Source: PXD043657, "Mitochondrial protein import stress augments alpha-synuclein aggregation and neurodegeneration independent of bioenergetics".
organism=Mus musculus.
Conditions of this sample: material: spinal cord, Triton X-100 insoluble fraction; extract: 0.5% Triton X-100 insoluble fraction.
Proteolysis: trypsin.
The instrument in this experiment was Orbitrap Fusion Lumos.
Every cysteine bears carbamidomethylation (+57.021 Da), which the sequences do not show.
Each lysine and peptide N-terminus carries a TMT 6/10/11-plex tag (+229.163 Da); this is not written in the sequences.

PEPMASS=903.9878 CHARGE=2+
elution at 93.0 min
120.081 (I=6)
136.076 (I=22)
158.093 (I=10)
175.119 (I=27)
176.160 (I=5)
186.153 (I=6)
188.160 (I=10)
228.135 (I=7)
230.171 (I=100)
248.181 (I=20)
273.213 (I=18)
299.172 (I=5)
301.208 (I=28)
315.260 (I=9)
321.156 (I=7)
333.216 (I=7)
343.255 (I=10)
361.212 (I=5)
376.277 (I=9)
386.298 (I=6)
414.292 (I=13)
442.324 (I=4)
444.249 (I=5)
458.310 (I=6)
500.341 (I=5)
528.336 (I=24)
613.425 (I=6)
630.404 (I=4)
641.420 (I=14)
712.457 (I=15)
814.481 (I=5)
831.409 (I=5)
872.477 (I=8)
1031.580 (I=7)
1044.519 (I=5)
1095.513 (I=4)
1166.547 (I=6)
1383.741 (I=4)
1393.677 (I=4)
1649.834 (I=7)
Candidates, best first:
1. ALNLAYSSIYGSYR, probability 90%
Monoisotopic mass: 1805.9515 Da | Mass error: +5.3 ppm | Bond coverage: 6 of 13 | Neutral mass: 1805.961 Da | Residues whose order the peaks leave open: Y6-Y13
Ions assigned:
  175.119 y1
  1095.513 y9
  1166.547 y10
  1393.677 y12
  301.208 b1
  414.292 b2
  528.336 b3
  641.420 b4
  712.457 b5
  158.093 y1-NH3
  321.156 y2-NH3
  1031.580 b8-H2O
  273.213 a1
  386.298 a2
  500.341 a3
  613.425 a4
  228.135 int LN
  299.172 int NLA
  136.076 immonium Y
  230.171 intact tag